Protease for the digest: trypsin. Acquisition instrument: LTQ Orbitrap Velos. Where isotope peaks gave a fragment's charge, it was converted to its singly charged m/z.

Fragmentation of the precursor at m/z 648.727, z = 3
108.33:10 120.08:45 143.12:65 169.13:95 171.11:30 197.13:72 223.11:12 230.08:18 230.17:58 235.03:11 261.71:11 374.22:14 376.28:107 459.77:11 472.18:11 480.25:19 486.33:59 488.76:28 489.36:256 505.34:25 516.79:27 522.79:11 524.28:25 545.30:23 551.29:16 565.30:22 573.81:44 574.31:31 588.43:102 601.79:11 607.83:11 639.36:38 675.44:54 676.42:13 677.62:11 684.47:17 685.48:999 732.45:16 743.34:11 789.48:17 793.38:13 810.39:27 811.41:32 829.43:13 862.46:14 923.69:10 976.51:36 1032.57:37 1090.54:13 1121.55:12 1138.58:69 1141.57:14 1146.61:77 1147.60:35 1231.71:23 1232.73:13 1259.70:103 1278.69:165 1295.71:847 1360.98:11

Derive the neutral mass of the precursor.
1943.159 Da, i.e. (m/z − 1.00728) × 3.

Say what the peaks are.
376.28 is y1 +K[TMT6plex] | 489.36 is y2 +L | 588.43 is y3 +V | 685.48 is y4 +P | 171.11 is b2 +AV | 675.44 is b4 +FK[TMT6plex] | 789.48 is b6 +GG | 1032.57 is b8 +QD | 516.79 is b8^2 | 1146.61 is b9 +N | 573.81 is b9^2 | 1259.70 is b10 +I | 565.30 is b9-17^2 | 143.12 is a2 | 1231.71 is a10 | 169.13 is internal PV-28 | 197.13 is internal PV | 230.08 is internal DN | 505.34 is internal FK[TMT6plex] | 120.08 is Imm-F | 230.17 is cleaved tag

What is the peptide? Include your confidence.
AVFK[TMT6plex]GGQDNIPVLK[TMT6plex]
Chance of being right: 99%